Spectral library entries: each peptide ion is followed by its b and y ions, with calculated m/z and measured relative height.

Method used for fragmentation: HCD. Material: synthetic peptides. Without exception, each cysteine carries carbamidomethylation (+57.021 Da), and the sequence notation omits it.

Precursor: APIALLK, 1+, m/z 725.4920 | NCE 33
147.1128 (130) [y1+]
169.0972 (120) [b2+]
260.1969 (160) [y2+]
282.1812 (559) [b3+]
353.2183 (999) [b4+]
373.2809 (260) [y3+]
444.3181 (340) [y4+]
466.3024 (859) [b5+]
557.4021 (30) [y5+]
579.3865 (240) [b6+]
654.4549 (110) [y6+]

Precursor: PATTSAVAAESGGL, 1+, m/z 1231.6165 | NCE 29
169.0972 (50) [b2+]
270.1448 (190) [b3+]
333.1768 (50) [y4+]
371.1925 (210) [b4+]
458.2245 (160) [b5+]
462.2195 (50) [y5+]
529.2617 (849) [b6+]
533.2566 (70) [y6+]
604.2937 (110) [y7+]
628.3301 (999) [b7+]
699.3672 (739) [b8+]
703.3621 (140) [y8+]
770.4043 (509) [b9+]
774.3992 (70) [y9+]
861.4312 (40) [y10+]
899.4469 (529) [b10+]
962.4789 (20) [y11+]
986.4789 (250) [b11+]
1043.5004 (90) [b12+]
1063.5266 (20) [y12+]
1100.5219 (110) [b13+]

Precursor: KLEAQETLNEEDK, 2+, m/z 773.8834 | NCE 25
147.1128 (500) [y1+]
242.1863 (420) [b2+]
262.1397 (841) [y2+]
371.2289 (500) [b3+]
391.1823 (342) [y3+]
442.2660 (342) [b4+]
520.2249 (210) [y4+]
570.3246 (263) [b5+]
578.7958 (79) [b10++]
634.2679 (394) [y5+]
653.2939 (26) [y11++]
699.3672 (342) [b6+]
700.8306 (79) [b12++]
709.8359 (184) [y12++]
747.3519 (289) [y6+]
800.4149 (210) [b7+]
848.3996 (578) [y7+]
913.4989 (289) [b8+]
977.4422 (526) [y8+]
1027.5419 (158) [b9+]
1105.5007 (420) [y9+]
1156.5845 (237) [b10+]
1176.5378 (763) [y10+]
1285.6271 (447) [b11+]
1305.5804 (999) [y11+]
1400.6539 (473) [b12+]
1418.6646 (710) [y12+]

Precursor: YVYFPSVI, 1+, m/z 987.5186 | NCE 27
231.1703 (110) [y2+]
263.1390 (410) [b2+]
318.2024 (30) [y3+]
415.2551 (999) [y4+]
426.2024 (549) [b3+]
562.3235 (240) [y5+]
573.2708 (100) [b4+]
670.3235 (30) [b5+]
725.3868 (30) [y6+]
757.3555 (40) [b6+]
856.4240 (40) [b7+]

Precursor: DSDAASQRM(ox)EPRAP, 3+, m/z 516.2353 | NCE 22
203.0663 (240) [b2+]
318.0932 (190) [b3+]
389.1303 (140) [b4+]
436.7240 (30) [y7++]
440.2616 (70) [y4+]
460.1674 (80) [b5+]
500.7533 (70) [y8++]
544.2693 (500) [y9++]
554.2222 (30) [b10++]
579.7878 (789) [y10++]
615.3064 (599) [y11++]
672.8199 (999) [y12++]
716.3396 (50) [y6+]

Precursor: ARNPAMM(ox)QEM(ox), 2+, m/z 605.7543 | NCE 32
166.0532 (859) [y1+]
228.1455 (160) [b2+]
295.0958 (180) [y2+]
321.1630 (30) [b6++]
342.1884 (340) [b3+]
394.6807 (110) [b7++]
423.1544 (70) [y3+]
439.2412 (30) [b4+]
458.7100 (60) [b8++]
510.2783 (609) [b5+]
523.2313 (50) [b9++]
570.1898 (100) [y4+]
641.3188 (999) [b6+]
701.2303 (40) [y5+]
788.3542 (509) [b7+]
869.3202 (60) [y7+]
916.4128 (250) [b8+]
1045.4553 (260) [b9+]

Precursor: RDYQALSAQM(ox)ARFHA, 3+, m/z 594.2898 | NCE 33
227.1139 (247) [y2+]
265.6453 (10) [y4++]
301.1639 (31) [y5++]
317.6508 (360) [b5++]
374.1928 (165) [b6++]
374.6816 (72) [y6++]
417.7089 (237) [b7++]
438.7109 (82) [y7++]
453.2274 (51) [b8++]
474.2294 (103) [y8++]
517.2567 (31) [b9++]
517.7454 (82) [y9++]
530.2834 (113) [y4+]
574.2875 (41) [y10++]
590.7744 (21) [b10++]
601.3205 (299) [y5+]
634.2944 (999) [b5+]
704.3435 (288) [b12++]
747.3784 (371) [b6+]
748.3559 (319) [y6+]
777.8777 (196) [b13++]
834.4105 (247) [b7+]
846.4072 (31) [b14++]
876.4145 (134) [y7+]
905.4476 (196) [b8+]
947.4516 (103) [y8+]
1033.5061 (62) [b9+]
1034.4836 (113) [y9+]
1147.5677 (21) [y10+]

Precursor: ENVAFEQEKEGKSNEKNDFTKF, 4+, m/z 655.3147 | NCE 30
166.0863 (100) [y1+]
244.0928 (290) [b2+]
294.1812 (110) [y2+]
343.1612 (70) [b3+]
395.2289 (30) [y3+]
542.2973 (50) [y4+]
557.9494 (20) [y14+++]
615.2935 (30) [y10++]
643.6498 (40) [y16+++]
657.3243 (30) [y5+]
686.6640 (250) [y17+++]
707.8517 (70) [y12++]
735.6868 (759) [y18+++]
759.3658 (999) [y19+++]
771.3672 (50) [y6+]
772.3730 (70) [y13++]
792.3887 (260) [y20+++]
818.3908 (40) [b21+++]
830.4030 (40) [y21+++]
836.4205 (50) [y14++]
899.4622 (20) [y7+]
900.9418 (50) [y15++]
964.9711 (60) [y16++]
1029.4923 (70) [y17++]
1103.0266 (30) [y18++]

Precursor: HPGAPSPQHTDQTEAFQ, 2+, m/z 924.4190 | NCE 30
147.0764 (210) [y1+]
235.1190 (999) [b2+]
292.1404 (20) [b3+]
294.1448 (220) [y2+]
363.1775 (120) [b4+]
365.1819 (40) [y3+]
494.2245 (20) [y4+]
505.7438 (10) [b10++]
547.2623 (60) [b6+]
563.2573 (40) [b11++]
595.2722 (20) [y5+]
627.2865 (70) [b12++]
651.2914 (20) [y11++]
677.8104 (50) [b13++]
723.3308 (10) [y6+]
742.3317 (220) [b14++]
743.3339 (50) [y13++]
772.3737 (70) [b8+]
777.8502 (360) [b15++]
778.8524 (110) [y14++]
838.3577 (20) [y7+]
851.3844 (90) [b16++]
855.8895 (60) [y16++]
909.4326 (50) [b9+]
1010.4802 (30) [b10+]
1076.4644 (40) [y9+]
1125.5072 (30) [b11+]
1253.5658 (20) [b12+]
1301.5757 (30) [y11+]
1485.6605 (50) [y13+]
1556.6976 (10) [y14+]
1613.7190 (50) [y15+]
1710.7719 (10) [y16+]